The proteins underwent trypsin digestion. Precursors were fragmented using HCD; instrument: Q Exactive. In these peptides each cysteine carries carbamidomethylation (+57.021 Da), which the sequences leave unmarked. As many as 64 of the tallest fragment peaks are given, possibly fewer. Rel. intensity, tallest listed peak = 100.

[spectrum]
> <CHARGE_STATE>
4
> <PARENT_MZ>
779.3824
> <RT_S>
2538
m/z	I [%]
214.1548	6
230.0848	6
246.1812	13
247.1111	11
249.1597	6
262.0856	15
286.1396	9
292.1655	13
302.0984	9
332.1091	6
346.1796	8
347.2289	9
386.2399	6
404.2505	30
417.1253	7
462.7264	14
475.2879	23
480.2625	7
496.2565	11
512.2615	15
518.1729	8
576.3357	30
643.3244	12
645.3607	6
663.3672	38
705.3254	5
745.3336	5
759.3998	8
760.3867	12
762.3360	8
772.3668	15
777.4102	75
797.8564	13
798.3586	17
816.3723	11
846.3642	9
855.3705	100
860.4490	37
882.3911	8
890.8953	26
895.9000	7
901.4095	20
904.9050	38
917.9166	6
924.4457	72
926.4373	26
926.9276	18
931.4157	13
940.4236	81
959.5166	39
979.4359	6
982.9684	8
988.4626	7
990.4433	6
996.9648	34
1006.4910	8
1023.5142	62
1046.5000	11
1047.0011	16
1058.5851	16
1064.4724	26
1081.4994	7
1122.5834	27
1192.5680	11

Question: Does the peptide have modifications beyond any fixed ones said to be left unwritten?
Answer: Yes - oxidation on M20.

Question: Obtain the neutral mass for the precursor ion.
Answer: Taking the proton mass 1.00728 off the m/z and then multiplying by 4 gives 3113.500 Da.

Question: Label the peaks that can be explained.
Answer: y2+ +VK at 246.1812, y3+ +T at 347.2289, y4+ +G at 404.2505, y5+ +A at 475.2879, y6+ +T at 576.3357, y7+ +S at 663.3672, y8+ +N at 777.4102, y9+ +M[Oxidation] at 924.4457, y9++ at 462.7264, y10+ +V at 1023.5142, y10++ at 512.2615, y11+ +V at 1122.5834, b2+ +KY at 292.1655, b4+ +GF at 496.2565, b5+ +F at 643.3244, b6+ +E at 772.3668, b7+ +E at 901.4095, b8+ +Y at 1064.4724, b9+ +K at 1192.5680, b12++ +TDD at 762.3360, b13++ +A at 797.8564, b14++ +D at 855.3705, b15++ +V at 904.9050, b16++ +A at 940.4236, b17++ +I at 996.9648, b18++ +V at 1046.5000, y4-H2O+ at 386.2399, y7-H2O+ at 645.3607, y8-H2O+ at 759.3998, y8-NH3+ at 760.3867, y9-CH4SO+ at 860.4490, y10-CH4SO+ at 959.5166, y10-NH3+ at 1006.4910, y10-CH4SO++ at 480.2625, y11-CH4SO+ at 1058.5851, b14-H2O++ at 846.3642, b15-H2O++ at 895.9000, b16-H2O++ at 931.4157, internal VM[Oxidation] at 247.1111, internal M[Oxidation]N at 262.0856, internal ADV at 286.1396, internal DDA at 302.0984, internal TDD at 332.1091, internal VVM[Oxidation] at 346.1796, internal DDAD at 417.1253, b13++ isotope at 798.3586, b18++ isotope at 1047.0011

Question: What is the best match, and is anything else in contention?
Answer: KYGFFEEYKTDDADVAIVVM[Oxidation]NSTAGTVK
Confidence: 99%